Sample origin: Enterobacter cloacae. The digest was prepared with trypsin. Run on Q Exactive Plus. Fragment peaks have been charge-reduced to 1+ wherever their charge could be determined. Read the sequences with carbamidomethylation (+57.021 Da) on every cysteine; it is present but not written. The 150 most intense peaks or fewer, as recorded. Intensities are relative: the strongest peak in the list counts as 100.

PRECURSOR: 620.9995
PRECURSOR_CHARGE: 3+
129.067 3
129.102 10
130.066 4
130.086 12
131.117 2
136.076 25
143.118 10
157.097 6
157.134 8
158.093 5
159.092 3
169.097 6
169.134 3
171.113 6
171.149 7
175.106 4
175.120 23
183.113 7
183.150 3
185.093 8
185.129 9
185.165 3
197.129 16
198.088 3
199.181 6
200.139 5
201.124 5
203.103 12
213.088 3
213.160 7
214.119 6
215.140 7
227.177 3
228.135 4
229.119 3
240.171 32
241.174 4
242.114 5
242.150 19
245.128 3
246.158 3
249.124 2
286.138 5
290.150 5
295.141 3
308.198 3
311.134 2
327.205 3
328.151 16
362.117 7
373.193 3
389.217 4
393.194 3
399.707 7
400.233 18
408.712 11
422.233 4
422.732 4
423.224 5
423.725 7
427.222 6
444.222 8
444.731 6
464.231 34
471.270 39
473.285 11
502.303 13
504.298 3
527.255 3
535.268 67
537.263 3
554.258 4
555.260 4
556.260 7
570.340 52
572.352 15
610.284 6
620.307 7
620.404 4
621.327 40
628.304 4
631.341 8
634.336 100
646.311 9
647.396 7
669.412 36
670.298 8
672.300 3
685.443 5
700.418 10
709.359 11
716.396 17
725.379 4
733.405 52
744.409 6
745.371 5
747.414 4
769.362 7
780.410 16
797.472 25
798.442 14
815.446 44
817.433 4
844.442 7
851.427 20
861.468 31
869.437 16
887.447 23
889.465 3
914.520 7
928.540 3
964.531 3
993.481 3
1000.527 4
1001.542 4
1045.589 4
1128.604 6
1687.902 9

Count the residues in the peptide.
The peptide is 19 residues long.

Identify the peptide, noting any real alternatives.
1) TTTGDGIVAALQVVAAM[Oxidation]AR [99%]

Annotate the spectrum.
ion	m/z
y1-NH3	158.093
a2	175.106
y1	175.120
b2-H2O	185.093
b2	203.103
internal-VAA	242.150
y2	246.158
b3-H2O	286.138
internal-QVV	327.205
y3	393.194
y4-CH4SO	400.233
y4	464.231
y5-CH4SO	471.270
y5	535.268
y6-CH4SO	570.340
b7-H2O	628.304
y6	634.336
b7	646.311
y7-CH4SO	669.412
y7	733.405
b8	745.371
y8-CH4SO	797.472
y8-NH3	844.442
y8	861.468
b10-H2O	869.437
b10	887.447
b11	1000.527
b11 M+1	1001.542
y10	1045.589
b12	1128.604

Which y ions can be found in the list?
y1, y2, y3, y4, y5, y6, y7, y8 and y10.

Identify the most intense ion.
The peak at m/z 634.336 comes from y6, that is, the last 6 residues (VAAMAR), charge 1+.